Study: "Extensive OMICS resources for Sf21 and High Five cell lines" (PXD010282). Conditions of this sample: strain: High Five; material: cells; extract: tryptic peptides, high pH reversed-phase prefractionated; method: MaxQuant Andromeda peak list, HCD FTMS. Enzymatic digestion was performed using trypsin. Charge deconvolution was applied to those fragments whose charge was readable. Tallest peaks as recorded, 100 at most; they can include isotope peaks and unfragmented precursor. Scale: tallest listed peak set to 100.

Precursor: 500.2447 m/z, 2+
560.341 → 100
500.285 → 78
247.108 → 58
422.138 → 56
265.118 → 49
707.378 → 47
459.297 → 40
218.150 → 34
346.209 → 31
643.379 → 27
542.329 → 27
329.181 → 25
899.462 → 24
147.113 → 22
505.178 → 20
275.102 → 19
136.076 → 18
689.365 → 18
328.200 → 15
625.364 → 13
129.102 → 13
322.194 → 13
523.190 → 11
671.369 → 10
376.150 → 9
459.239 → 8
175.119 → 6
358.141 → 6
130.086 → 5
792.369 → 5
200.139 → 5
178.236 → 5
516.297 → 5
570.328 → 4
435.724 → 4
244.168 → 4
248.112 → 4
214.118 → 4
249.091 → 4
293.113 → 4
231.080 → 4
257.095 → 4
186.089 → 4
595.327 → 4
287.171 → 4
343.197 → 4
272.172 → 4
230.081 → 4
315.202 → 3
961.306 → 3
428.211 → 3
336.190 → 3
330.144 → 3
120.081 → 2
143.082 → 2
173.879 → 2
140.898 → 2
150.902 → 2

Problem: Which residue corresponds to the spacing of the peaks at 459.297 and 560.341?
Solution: Gap: 101.044 | Match: threonine (T) | Residue mass: 101.048

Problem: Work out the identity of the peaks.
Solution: y1 (147.113) | y2 (218.150) | y3 (346.209) | y4 (459.297) | y5 (560.341) | y6 (707.378) | y7 2+ (435.724) | b2 (293.113) | y1-H2O (129.102) | y1-NH3 (130.086) | y2-H2O (200.139) | y3-H2O (328.200) | y3-NH3 (329.181) | y5-H2O (542.329) | y6-CH4SO (643.379) | y6-H2O (689.365) | b2-H2O (275.102) | b3-CH4SO (376.150) | b3-H2O (422.138) | b4-H2O (523.190) | a2 (265.118) | internal M[+15.9949]T-H2O (231.080) | internal M[+15.9949]T (249.091) | internal TLQ (343.197) | immonium Y (136.076)

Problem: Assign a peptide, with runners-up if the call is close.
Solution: EYM[+15.9949]TLQAK
Reliability: almost certain

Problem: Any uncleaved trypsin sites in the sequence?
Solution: There are none.

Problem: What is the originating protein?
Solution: DNA topoisomerase 2 (LOC118272495, A0A2H1VFE3, Spodoptera frugiperda), residues 387 to 394; number of other genes with the same peptide: 1.